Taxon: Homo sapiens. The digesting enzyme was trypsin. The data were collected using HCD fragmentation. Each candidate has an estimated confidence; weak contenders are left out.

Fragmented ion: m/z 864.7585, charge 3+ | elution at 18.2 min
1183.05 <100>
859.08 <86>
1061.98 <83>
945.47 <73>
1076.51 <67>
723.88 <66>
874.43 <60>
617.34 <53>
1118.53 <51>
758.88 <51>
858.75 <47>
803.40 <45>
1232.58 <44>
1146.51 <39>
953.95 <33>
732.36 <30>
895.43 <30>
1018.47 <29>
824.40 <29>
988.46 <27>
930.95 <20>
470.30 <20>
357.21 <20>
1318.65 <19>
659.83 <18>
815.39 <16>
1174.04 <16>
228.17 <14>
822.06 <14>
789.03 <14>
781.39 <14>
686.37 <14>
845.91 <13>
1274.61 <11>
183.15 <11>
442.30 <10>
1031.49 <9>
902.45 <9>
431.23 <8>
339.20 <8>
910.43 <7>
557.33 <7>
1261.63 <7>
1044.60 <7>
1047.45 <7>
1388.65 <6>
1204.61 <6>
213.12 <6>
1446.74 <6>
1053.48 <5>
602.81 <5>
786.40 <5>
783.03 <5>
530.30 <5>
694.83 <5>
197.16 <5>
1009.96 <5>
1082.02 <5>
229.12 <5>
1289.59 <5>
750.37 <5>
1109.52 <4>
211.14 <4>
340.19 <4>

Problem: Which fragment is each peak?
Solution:
b2-NH3	211.14
b2	228.17
VE internal	229.12
b3-H2O	339.20
b3-NH3	340.19
b3	357.21
y3	431.23
a4	442.30
b4	470.30
y4	530.30
b5	557.33
y11(2+)	602.81
y5	617.34
y13(2+)	659.83
b6	686.37
b13(2+)	694.83
y14(2+)	723.88
y6	732.36
b14-NH3(2+)	750.37
b14(2+)	758.88
y15(2+)	781.39
y22(3+)	789.03
y7	803.40
b15-H2O(2+)	815.39
y23(3+)	822.06
b15(2+)	824.40
y16(2+)	845.91
parent-H2O(3+)	858.75
parent-NH3(3+)	859.08
y8	874.43
b17(2+)	895.43
b8	902.45
y17(2+)	910.43
b18(2+)	930.95
y9	945.47
y18(2+)	953.95
b19(2+)	988.46
y19-NH3(2+)	1009.96
y19(2+)	1018.47
b9	1031.49
y20-NH3(2+)	1053.48
y20(2+)	1061.98
y10	1076.51
y21-H2O(2+)	1109.52
y21(2+)	1118.53
b10	1146.51
y22-H2O(2+)	1174.04
y22(2+)	1183.05
y11	1204.61
y23(2+)	1232.58
y12	1261.63
b11	1274.61
y13	1318.65
b13	1388.65
y14	1446.74

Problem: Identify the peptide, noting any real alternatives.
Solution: KVELSESEEDKGGKMAAADSVQQR
Confidence in the match: 99%